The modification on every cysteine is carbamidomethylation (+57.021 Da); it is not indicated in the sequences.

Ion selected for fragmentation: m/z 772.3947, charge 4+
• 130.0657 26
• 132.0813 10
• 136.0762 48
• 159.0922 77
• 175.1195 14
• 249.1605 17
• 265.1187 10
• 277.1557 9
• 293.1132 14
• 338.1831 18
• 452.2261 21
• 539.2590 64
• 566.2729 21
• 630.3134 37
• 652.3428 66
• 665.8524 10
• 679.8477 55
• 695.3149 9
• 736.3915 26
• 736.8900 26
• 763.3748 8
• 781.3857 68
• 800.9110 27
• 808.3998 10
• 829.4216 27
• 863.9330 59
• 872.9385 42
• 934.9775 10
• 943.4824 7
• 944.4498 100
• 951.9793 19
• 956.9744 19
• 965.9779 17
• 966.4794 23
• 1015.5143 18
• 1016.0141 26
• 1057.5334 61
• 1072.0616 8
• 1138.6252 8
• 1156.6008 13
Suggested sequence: FRFN(+0.98)EIHSLNVLEGSWVLYELSNYR [good]
Source protein: Gamma-crystallin D (CRYGD, P07320)
Residues: 116-140
Species: Homo sapiens
Neutral mass: 3085.550 Da
Annotated peaks: imm(Y) (136.0762), imm(W) (159.0922), y1 (175.1195), internal-LY-CO (249.1605), internal-YE-CO (265.1187), internal-LY (277.1557), internal-YE (293.1132), y2 (338.1831), y3 (452.2261), y4 (539.2590), b4 (566.2729), b10++ (630.3134), y5 (652.3428), b11++ (679.8477), b5 (695.3149), b12++ (736.3915), b12++ 13C (736.8900), y6-H2O (763.3748), y6 (781.3857), b13++ (800.9110), b6 (808.3998), b14++ (829.4216), b15-H2O++ (863.9330), b15++ (872.9385), y7 (944.4498), b16-H2O++ (956.9744), b16++ (965.9779), b16++ 13C (966.4794), b17++ (1015.5143), b17++ 13C (1016.0141), y8 (1057.5334), b18++ (1072.0616), y9 (1156.6008)

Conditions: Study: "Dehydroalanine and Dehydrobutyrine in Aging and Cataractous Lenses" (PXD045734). In terms of species, the sample is from Homo sapiens. Sample conditions: material: lens fiber cells; extract: urea-insoluble fraction; lens region: inner nucleus. Proteins were proteolysed with trypsin. The instrument was Q Exactive, and the fragmentation method was HCD.